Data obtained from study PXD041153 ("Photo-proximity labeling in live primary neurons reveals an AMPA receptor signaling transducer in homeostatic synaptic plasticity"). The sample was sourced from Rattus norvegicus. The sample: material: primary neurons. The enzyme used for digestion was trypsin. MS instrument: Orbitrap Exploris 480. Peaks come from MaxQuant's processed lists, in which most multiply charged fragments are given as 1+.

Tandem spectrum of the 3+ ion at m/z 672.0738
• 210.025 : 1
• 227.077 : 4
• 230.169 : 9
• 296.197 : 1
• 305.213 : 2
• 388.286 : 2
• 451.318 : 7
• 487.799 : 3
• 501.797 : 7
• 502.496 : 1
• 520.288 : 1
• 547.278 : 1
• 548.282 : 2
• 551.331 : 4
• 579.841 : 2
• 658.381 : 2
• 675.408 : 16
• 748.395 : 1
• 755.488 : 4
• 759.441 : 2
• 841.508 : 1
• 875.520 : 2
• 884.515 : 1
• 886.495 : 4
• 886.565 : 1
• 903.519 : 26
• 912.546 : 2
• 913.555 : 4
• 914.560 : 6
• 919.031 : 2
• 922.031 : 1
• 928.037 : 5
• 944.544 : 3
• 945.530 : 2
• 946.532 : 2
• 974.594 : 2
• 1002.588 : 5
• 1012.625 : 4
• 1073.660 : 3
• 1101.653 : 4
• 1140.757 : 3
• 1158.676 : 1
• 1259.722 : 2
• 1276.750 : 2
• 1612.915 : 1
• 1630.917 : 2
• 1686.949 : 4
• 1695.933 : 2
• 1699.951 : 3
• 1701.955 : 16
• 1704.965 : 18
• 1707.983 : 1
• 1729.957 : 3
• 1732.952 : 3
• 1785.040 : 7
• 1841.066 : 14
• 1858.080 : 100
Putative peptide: (+304.21)-NEVLEIVMAIFK(+304.21) [0.90]
Mods: a TMTpro tag on the N-terminus and a TMTpro tag on K12 | Chemical formula: C81[13C]14H158N16[15N]4O24S | Theoretical neutral mass: 2013.1830 Da | Precursor mass error: +8.2 ppm | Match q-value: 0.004 | Protein: Recoverin (Rcvrn, Q8VH47) | Residues: 120-131 | Protein's organism: Rattus norvegicus | Residues the ladder does not order: N1-I6, M8-F11
Ion assignments: y1+ at 451.32, y5+ at 913.56, a6+ at 974.59, b6+ at 1002.59, y6+ at 1012.63, a7+ at 1073.66, b7+ at 1101.65